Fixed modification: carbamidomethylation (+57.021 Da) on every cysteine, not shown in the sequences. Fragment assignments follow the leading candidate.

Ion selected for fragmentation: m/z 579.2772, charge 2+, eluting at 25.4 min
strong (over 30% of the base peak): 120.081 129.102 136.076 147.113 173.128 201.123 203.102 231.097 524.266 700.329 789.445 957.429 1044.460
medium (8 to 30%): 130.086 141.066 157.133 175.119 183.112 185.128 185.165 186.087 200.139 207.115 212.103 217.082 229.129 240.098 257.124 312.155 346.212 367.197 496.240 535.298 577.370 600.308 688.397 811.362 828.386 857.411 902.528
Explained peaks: a2 at 173.128 | y6 at 700.329 | y9 at 1044.460 | F immonium at 120.081 | b2 at 201.123 | y8 at 957.429 | y1-18 at 129.102 | y1 at 147.113 | Y immonium at 136.076 | y7 at 828.386 | y3 at 367.197 | int QG at 186.087 | b2-18 at 183.112 | y7-17 at 811.362 | y4 at 496.240 | y1-17 at 130.086 | b3-18 at 312.155 | int SE at 217.082
Hits: {"LSEQGFEGYK": "99%"}
Modified residues: none
Molecular formula: C52H76N12O18
Monoisotopic mass: 1156.5401 Da
Precursor error: -0.2 ppm
Bonds covered: 7 of 9
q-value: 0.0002
Observed mass: 1156.540 Da
Residues whose order the peaks leave open: G5-F6, G8-Y9

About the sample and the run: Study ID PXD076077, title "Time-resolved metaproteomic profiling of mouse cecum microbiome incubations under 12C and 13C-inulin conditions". Peptides were generated by digestion with trypsin. Mass spectrometer: Orbitrap Fusion. Fragmentation method: HCD.